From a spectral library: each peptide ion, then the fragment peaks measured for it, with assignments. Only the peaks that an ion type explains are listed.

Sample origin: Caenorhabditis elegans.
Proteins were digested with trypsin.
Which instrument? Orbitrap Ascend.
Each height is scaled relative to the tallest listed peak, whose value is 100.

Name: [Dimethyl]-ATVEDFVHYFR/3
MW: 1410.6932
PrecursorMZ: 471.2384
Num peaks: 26
100.076 36 b1+
110.071 13 Imm-H
120.081 10 Imm-F
173.128 42 a2+
175.119 19 y1+
183.113 20 b2-H2O+
201.123 10 b2+
235.107 8 internal-DF-CO
263.103 6 internal-DF
301.130 4 internal-HY
311.658 26 y4++
322.187 18 y2+
361.192 8 y5++
434.727 16 y6++
465.234 8 precursor-H2O+++
465.570 8 precursor-H2O+++ 13C
485.251 50 y3+
492.240 41 y7++
547.756 42 y8-H2O++
605.282 4 y4-NH3+
606.292 4 y9++
622.309 100 y4+
721.378 42 y5+
868.446 38 y6+
966.443 4 y7-NH3+
983.473 76 y7+
Match probability: 90%

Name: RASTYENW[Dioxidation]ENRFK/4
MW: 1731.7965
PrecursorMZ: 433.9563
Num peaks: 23
102.055 14 Imm-E
120.081 40 Imm-F
129.102 29 y1-H2O+
130.086 18 y1-NH3+
136.076 100 Imm-Y
147.113 32 y1+
228.146 10 b2+
297.167 8 b3-H2O+
315.177 15 b3+
388.231 13 a4+
398.214 20 b4-H2O+
416.225 67 b4+
456.221 6 y6++
504.731 6 y7-NH3++
513.244 36 y7++
551.295 9 a5+
564.327 12 y4+
568.760 52 y8-H2O++
577.765 51 y8++
579.289 17 b5+
659.296 23 y9++
693.367 11 y5+
894.408 6 y6-NH3+
Match probability: 90%